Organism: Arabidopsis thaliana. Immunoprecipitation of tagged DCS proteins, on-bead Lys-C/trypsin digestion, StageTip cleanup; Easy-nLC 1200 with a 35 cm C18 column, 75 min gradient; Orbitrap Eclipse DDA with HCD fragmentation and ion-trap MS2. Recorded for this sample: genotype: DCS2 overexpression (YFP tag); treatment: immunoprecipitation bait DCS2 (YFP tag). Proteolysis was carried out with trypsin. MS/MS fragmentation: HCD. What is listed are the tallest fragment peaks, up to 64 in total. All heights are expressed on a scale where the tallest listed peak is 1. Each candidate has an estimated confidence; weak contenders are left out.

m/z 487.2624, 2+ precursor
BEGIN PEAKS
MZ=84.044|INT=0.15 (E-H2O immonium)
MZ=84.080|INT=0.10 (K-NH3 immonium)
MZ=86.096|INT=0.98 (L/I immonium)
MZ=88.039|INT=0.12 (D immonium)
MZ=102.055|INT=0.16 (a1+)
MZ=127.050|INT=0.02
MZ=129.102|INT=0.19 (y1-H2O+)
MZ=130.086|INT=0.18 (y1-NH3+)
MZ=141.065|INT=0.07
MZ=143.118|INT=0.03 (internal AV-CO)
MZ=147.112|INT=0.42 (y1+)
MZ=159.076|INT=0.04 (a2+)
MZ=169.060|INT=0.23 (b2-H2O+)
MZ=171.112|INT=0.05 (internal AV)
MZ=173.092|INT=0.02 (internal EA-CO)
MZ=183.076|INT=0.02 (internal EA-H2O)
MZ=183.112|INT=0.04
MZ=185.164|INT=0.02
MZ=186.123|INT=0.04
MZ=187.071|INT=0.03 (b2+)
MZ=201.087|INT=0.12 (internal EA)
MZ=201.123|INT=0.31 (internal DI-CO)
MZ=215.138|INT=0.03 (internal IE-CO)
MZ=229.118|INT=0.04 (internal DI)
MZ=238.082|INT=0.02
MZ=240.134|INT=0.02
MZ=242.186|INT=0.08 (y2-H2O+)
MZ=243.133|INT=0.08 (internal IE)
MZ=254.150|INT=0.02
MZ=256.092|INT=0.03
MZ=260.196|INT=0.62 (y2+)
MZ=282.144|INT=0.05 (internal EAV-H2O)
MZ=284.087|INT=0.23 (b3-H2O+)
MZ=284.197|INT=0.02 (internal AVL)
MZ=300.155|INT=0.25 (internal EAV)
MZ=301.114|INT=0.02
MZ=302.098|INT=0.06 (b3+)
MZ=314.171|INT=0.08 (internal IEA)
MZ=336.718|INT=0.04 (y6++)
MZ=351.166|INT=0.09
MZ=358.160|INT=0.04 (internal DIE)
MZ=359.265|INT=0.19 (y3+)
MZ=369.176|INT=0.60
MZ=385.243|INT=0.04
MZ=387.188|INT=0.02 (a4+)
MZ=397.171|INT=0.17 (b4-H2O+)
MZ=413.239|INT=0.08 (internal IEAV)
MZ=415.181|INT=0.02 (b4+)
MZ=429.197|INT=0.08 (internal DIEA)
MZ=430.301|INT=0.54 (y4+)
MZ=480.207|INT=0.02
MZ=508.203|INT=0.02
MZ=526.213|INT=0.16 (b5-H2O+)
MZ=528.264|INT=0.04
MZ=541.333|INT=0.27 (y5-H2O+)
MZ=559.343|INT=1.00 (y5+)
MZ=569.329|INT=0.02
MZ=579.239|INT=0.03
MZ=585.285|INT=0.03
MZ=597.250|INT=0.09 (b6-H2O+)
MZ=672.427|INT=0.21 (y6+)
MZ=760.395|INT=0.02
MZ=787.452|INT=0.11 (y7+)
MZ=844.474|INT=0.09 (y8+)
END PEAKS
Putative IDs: {"EGDIEAVLK": 0.99}
Elemental formula: C42H72N10O16
Calculated mass: 972.5128 Da
Intensity explained: 87%
Bonds covered: 8 of 8
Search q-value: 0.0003
Source protein: Protein THYLAKOID FORMATION 1, chloroplastic (THF1, Q9SKT0)
Protein's organism: Arabidopsis thaliana
Residues whose order the peaks leave open: none